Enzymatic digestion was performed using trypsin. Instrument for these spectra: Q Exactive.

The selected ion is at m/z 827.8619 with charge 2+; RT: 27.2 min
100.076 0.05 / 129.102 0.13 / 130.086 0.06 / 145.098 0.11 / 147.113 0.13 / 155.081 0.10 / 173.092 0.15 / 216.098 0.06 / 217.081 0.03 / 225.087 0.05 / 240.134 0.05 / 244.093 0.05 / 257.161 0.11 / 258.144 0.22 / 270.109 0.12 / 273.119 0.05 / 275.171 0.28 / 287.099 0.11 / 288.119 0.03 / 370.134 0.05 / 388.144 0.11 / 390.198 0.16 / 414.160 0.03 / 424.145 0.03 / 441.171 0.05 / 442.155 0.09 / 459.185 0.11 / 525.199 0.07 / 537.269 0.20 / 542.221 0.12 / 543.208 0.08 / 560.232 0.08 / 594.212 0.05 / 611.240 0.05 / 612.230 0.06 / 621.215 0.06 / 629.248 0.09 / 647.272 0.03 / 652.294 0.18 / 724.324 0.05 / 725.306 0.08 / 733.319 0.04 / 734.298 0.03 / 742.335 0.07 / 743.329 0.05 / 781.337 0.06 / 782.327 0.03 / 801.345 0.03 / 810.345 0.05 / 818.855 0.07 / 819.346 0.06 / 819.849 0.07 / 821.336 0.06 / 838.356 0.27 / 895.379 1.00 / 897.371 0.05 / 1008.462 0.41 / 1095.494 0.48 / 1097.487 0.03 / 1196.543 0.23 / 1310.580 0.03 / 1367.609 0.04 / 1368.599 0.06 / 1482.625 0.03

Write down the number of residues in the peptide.
Residues: 16.

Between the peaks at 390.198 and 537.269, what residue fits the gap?
Observed 147.071, residue mass 147.068, matched to phenylalanine (F).

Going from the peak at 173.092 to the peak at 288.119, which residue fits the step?
The gap amounts to 115.027; the matching residue is asparagine (N) with deamidation at residue mass 115.027.

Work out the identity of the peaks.
y1 +K = 147.113; y2 +Q = 275.171; y3 +D = 390.198; y4 +F = 537.269; y5 +D = 652.294; y6 +E = 781.337; y7 +G = 838.356; y8 +G = 895.379; y9 +L = 1008.462; y10 +S = 1095.494; y11 +T = 1196.543; y12 +N = 1310.580; y13 +G = 1367.609; y14 +N(+0.98) = 1482.625; b2 +AT = 173.092; b3 +N(+0.98) = 288.119; b5 +GN = 459.185; b6 +T = 560.232; y1-H2O = 129.102; y1-NH3 = 130.086; y2-H2O = 257.161; y2-NH3 = 258.144; y7-NH3 = 821.336; b2-H2O = 155.081; b3-H2O = 270.109; b5-H2O = 441.171; b5-NH3 = 442.155; b6-H2O = 542.221; b6-NH3 = 543.208; b7-H2O = 629.248; b8-H2O = 742.335; a2 = 145.098; prec-H2O²⁺ = 818.855; prec-NH3²⁺ = 819.346; internal-NT = 216.098; internal-TN(+0.98) = 217.081; internal-DQ = 244.093; internal-GNT = 273.119; internal-N(+0.98)GN = 287.099; internal-TN(+0.98)GN = 388.144; prec-NH3²⁺ 13C = 819.849

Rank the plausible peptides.
ATN(+0.98)GNTSLGGEDFDQK (0.99)

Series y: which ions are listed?
y1, y2, y3, y4, y5, y6, y7, y8, y9, y10, y11, y12, y13 and y14.

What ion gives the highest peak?
The ion at m/z 895.379 is y8, corresponding to the last 8 residues (GGEDFDQK), charge 1+.

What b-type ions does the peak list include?
b2, b3, b5 and b6.

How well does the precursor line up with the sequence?
theoretical_mz=827.8632; error=-1.6 ppm.